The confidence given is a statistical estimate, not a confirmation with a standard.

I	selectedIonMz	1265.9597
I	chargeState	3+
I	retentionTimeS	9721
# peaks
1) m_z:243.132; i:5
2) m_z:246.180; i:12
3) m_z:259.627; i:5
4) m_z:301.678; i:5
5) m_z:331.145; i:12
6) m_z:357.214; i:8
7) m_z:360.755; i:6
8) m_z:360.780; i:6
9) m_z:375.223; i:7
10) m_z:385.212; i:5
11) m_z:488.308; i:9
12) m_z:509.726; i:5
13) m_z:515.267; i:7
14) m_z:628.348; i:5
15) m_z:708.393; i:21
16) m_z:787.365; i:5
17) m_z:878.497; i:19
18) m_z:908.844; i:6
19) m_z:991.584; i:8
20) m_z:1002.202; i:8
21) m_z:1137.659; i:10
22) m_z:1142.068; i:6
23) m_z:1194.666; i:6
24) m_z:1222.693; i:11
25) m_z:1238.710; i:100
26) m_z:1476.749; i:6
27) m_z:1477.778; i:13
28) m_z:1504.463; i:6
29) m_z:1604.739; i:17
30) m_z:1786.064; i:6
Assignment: AMQLALEEDRFQGDITTEATVDQNQLGLGYIEVK [90%]
PTMs: none; Precursor error: -2.6 ppm; Intensity explained: 36%; Bonds covered: 10 of 33; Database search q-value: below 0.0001; Species: Chlorobaculum tepidum; Precursor neutral mass: 3794.857 Da
Fragment annotation: 246.180: y2, 375.223: y3, 488.308: y4, 708.393: y6, 878.497: y8, 991.584: y9, 331.145: b3, 515.267: b5, 628.348: b6, 1604.739: b14, 357.214: y3-H2O

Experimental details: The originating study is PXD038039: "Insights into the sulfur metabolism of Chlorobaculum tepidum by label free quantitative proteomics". The biological source of the sample is Chlorobaculum tepidum TLS. The protein sample was treated with trypsin for digestion. Fragmented using HCD.